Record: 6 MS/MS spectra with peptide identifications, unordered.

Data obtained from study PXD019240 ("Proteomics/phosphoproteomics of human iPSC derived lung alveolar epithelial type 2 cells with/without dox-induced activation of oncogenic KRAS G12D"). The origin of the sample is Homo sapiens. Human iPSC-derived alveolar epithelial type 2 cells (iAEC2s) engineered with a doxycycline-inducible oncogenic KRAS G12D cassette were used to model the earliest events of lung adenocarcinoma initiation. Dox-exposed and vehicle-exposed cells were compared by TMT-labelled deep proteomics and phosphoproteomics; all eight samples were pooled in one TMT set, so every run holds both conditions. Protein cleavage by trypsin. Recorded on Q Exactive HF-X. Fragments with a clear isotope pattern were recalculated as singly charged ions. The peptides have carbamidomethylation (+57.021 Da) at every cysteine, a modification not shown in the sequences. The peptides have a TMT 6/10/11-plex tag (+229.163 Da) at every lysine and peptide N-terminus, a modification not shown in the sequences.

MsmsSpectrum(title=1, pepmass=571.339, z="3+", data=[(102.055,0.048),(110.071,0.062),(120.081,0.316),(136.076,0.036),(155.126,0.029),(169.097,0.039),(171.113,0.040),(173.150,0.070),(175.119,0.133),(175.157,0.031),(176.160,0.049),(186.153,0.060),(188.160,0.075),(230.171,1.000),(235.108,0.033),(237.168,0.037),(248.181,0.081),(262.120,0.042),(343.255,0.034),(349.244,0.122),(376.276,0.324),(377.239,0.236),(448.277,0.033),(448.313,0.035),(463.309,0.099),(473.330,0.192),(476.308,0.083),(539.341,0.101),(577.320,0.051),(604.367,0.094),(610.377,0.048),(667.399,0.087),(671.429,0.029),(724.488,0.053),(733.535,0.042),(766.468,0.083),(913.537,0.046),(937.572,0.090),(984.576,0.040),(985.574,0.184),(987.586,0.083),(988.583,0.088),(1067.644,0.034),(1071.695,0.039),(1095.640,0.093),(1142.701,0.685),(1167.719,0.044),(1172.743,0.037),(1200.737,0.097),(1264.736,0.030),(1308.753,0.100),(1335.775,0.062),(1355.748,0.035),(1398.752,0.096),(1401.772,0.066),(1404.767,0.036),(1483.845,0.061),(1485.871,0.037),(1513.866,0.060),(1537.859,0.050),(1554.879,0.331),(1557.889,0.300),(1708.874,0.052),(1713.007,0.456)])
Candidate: FAECLEKK 98%
Calculated mass: 1710.9947 Da
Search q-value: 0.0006
Neutral mass: 1710.995 Da
Order taken from the database: C4-E6
Fragment assignments: whole tag (230.171), y1 (376.276), Imm-F (120.081), b1 (377.239), a1 (349.244), y7 (1335.775), b3 (577.320), Imm-E (102.055), y2 (733.535), b2 (448.277), y6 (1264.736)

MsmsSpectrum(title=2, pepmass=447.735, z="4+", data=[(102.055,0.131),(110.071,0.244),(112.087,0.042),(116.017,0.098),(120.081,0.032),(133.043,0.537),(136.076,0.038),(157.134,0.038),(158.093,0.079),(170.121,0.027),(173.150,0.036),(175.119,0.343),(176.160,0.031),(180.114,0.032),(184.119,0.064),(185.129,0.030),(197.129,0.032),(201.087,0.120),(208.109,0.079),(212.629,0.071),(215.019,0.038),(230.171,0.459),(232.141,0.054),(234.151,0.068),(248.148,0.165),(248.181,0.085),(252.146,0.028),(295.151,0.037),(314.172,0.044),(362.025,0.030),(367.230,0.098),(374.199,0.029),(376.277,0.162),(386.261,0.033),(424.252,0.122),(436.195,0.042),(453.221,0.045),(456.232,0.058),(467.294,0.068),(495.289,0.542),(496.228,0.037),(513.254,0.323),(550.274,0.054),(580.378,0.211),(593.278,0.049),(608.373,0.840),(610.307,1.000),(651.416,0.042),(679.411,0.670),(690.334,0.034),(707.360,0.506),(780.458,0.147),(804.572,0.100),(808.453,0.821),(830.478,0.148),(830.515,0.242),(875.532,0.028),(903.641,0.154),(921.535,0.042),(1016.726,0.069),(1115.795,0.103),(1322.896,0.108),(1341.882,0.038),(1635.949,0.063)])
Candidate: HGALAELCPPGGSHR 99%
Calculated mass: 1786.9100 Da
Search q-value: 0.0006
Neutral mass: 1786.911 Da
Order taken from the database: G12-H14
Fragment assignments: y6 (610.307), b4 (608.373), b6 (808.453), b5 (679.411), b3 (495.289), Imm-C(cam) (133.043), y7 (707.360), whole tag (230.171), y1 (175.119), y5 (513.254), Imm-H (110.071), a4 (580.378), b3^2+ (248.148), a6 (780.458), Imm-E (102.055), b2 (424.252), internal-AE (201.087), b1 (367.230), y1-17 (158.093), b2^2+ (212.629), a3 (467.294), b1^2+ (184.119), y4 (456.232), y6-17 (593.278), internal-LAE (314.172), Imm-R-17 (112.087), internal-PGGSH (436.195), a5 (651.416), b7 (921.535), internal-AL-28 (157.134), y2-17 (295.151), y5-17 (496.228), y7-17 (690.334), internal-AL (185.129)

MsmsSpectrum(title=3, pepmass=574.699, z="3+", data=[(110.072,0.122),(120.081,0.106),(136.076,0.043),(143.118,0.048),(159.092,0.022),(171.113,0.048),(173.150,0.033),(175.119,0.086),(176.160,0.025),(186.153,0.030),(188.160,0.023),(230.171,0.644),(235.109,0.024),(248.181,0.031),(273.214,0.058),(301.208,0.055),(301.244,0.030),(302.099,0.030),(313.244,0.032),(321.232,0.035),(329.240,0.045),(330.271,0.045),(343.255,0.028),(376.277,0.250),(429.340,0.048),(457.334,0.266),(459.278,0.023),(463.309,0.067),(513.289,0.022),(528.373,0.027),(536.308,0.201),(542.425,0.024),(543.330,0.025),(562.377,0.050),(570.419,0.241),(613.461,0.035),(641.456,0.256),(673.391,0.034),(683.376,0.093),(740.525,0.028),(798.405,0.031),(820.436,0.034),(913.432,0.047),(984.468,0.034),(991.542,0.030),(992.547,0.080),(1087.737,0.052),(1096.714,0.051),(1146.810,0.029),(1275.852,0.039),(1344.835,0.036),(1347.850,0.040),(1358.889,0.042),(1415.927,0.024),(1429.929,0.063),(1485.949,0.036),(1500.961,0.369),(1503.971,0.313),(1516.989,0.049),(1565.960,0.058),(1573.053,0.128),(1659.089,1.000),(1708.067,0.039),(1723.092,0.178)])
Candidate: AM(ox)ELLKVSK 90%
Calculated mass: 1721.0730 Da
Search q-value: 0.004
Neutral mass: 1721.075 Da
Order taken from the database: M2-K6
Fragment assignments: whole tag (230.171), y1 (376.277), y2 (463.309), a1 (273.214), b1 (301.208), b6-64 (1096.714), y3 (562.377), b3-64 (513.289)

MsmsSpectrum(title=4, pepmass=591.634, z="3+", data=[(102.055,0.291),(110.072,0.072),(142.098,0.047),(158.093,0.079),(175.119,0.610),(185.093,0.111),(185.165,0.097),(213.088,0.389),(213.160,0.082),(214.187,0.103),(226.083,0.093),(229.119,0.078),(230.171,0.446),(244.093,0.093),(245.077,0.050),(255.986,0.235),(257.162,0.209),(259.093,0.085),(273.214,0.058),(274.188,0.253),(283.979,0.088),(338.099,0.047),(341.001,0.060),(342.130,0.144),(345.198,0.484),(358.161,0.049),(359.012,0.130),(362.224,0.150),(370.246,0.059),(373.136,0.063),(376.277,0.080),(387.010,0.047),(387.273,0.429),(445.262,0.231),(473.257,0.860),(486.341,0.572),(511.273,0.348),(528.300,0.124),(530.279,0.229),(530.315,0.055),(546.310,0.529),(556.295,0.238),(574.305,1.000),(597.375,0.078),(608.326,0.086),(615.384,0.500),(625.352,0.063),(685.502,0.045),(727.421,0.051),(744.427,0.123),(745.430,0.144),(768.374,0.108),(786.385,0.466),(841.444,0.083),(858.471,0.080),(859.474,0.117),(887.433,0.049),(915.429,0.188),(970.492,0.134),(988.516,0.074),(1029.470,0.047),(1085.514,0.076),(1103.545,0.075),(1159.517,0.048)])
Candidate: DQTPDENEEVIVR 99%
Calculated mass: 1771.8791 Da
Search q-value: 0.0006
Neutral mass: 1771.880 Da
Order taken from the database: P4-D5
Fragment assignments: b3 (574.305), b2 (473.257), y1 (175.119), y4 (486.341), a3 (546.310), y5 (615.384), b1 (345.198), b5 (786.385), whole tag (230.171), y3 (387.273), internal-PD (213.088), Imm-E (102.055), y2 (274.188), b3-18 (556.295), a2 (445.262), y2-17 (257.162), b6 (915.429), internal-PDE (342.130), y8-17 (970.492), y6 (744.427), internal-PD-28 (185.093), b5-18 (768.374), internal-VI-28 (185.165), internal-EN-18 (226.083), internal-EN (244.093), internal-EE (259.093), y7-17 (841.444), internal-VI (213.160), y7 (858.471), y1-17 (158.093), y5-18 (597.375), internal-EV (229.119), y9-17 (1085.514), internal-ENE (373.136), y3-17 (370.246), internal-DE (245.077), a6 (887.433), internal-EEV (358.161), b7 (1029.470)

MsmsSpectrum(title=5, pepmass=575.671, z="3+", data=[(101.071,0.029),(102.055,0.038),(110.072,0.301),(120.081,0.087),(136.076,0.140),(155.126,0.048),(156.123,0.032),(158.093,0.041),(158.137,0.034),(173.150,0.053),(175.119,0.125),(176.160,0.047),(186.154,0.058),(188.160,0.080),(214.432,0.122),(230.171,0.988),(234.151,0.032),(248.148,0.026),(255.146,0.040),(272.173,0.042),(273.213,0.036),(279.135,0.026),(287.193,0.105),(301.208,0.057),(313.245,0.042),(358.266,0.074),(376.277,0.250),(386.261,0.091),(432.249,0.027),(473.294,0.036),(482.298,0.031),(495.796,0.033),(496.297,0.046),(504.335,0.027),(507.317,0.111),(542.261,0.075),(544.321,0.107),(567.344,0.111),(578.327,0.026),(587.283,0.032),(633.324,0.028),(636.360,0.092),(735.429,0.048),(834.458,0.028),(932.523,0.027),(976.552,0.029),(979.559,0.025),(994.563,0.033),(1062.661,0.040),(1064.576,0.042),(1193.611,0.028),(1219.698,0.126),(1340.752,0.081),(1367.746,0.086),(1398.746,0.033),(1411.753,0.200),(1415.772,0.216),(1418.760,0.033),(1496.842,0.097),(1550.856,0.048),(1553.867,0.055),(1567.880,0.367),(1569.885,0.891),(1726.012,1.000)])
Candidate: GVSCKVEMK 90%
Calculated mass: 1723.9933 Da
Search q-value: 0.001
Neutral mass: 1723.991 Da
Order taken from the database: none
Fragment assignments: whole tag (230.171), y1 (376.277), y2 (507.317), b1 (287.193), y3 (636.360), b2 (386.261), a2 (358.266), y4 (735.429), Imm-E (102.055), b3 (473.294), b5^2+ (495.796), b4 (633.324)

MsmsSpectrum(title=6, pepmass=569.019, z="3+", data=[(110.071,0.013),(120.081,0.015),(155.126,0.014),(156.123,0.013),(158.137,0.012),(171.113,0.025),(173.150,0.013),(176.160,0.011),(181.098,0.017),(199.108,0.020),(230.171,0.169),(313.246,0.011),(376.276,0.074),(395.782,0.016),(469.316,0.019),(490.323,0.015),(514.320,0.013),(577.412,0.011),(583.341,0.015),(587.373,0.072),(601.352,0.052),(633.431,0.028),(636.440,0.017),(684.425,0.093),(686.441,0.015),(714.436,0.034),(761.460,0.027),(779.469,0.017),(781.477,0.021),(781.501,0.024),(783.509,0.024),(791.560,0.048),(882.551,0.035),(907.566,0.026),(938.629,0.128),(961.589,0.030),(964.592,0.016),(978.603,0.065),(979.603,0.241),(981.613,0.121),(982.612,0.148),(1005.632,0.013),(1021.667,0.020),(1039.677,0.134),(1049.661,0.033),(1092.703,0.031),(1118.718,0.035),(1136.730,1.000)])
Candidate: GGGLSLLPPPPGGK 90%
Calculated mass: 1704.0340 Da
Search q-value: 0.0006
Neutral mass: 1704.035 Da
Order taken from the database: G1-L4, L7-P8
Fragment assignments: whole tag (230.171), y5 (684.425), y1 (376.276), y4 (587.373), b5 (601.352), b6 (714.436), y6 (781.477), y3 (490.323), a6 (686.441), b5-18 (583.341), b4 (514.320)